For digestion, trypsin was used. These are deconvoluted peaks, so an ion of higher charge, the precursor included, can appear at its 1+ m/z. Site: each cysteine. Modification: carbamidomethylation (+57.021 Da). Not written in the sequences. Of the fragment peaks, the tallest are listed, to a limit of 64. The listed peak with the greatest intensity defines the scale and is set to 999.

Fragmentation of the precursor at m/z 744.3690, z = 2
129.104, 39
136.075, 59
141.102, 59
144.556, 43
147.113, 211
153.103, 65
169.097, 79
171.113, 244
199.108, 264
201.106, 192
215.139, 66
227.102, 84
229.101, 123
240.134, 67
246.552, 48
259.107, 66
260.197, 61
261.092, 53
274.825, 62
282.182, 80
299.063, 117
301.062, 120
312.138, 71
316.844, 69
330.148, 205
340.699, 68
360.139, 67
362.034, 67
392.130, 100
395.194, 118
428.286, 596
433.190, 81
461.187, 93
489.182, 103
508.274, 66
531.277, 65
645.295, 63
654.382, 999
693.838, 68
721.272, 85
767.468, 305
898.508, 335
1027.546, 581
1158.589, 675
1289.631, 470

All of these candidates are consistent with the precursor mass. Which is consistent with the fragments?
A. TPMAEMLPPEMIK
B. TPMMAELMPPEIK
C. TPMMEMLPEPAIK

Answer: C

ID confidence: 99%
Peak identities:
m/z 129.104: y1-18
m/z 141.102: PA-28 internal
m/z 147.113: y1
m/z 169.097: PA internal
m/z 171.113: a2
m/z 199.108: b2
m/z 201.106: PM-28 internal
m/z 227.102: PE internal
m/z 229.101: PM internal
m/z 260.197: y2
m/z 261.092: ME internal
m/z 282.182: PAI internal
m/z 312.138: b3-18
m/z 330.148: b3
m/z 360.139: PMM internal
m/z 392.130: MME internal
m/z 395.194: PEPA internal
m/z 428.286: y4
m/z 461.187: b4
m/z 489.182: PMME internal
m/z 508.274: PEPAI internal
m/z 654.382: y6
m/z 721.272: b6
m/z 767.468: y7
m/z 898.508: y8
m/z 1027.546: y9
m/z 1158.589: y10
m/z 1289.631: y11